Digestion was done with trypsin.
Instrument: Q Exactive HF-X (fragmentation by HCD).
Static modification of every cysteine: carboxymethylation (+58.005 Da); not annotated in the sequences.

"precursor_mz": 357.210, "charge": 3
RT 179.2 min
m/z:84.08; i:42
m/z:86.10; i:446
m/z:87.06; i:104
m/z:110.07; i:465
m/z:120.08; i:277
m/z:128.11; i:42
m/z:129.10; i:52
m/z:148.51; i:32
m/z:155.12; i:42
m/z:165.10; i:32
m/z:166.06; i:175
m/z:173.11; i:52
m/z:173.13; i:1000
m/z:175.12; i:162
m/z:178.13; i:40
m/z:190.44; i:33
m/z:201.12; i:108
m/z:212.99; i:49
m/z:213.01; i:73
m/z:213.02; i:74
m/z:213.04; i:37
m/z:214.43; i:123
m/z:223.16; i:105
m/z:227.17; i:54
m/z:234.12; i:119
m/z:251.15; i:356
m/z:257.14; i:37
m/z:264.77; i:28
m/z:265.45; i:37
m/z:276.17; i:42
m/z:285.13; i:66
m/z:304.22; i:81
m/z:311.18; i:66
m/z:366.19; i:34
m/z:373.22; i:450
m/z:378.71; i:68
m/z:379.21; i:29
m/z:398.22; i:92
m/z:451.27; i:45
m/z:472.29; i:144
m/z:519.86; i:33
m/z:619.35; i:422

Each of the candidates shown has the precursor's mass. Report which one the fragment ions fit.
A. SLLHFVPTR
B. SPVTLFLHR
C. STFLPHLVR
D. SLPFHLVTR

Selected: A, SLLHFVPTR.

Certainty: 0.99
Peak identities: y1 at 175.12 | y2 at 276.17 | y3 at 373.22 | y4 at 472.29 | y5 at 619.35 | y6^2 at 378.71 | b2 at 201.12 | b4 at 451.27 | a2 at 173.13 | int(LH-28) at 223.16 | int(LL) at 227.17 | int(LH) at 251.15 | int(HF-28) at 257.14 | int(HF) at 285.13 | int(LHF) at 398.22 | immonium L/I at 86.10 | immonium H at 110.07 | immonium F at 120.08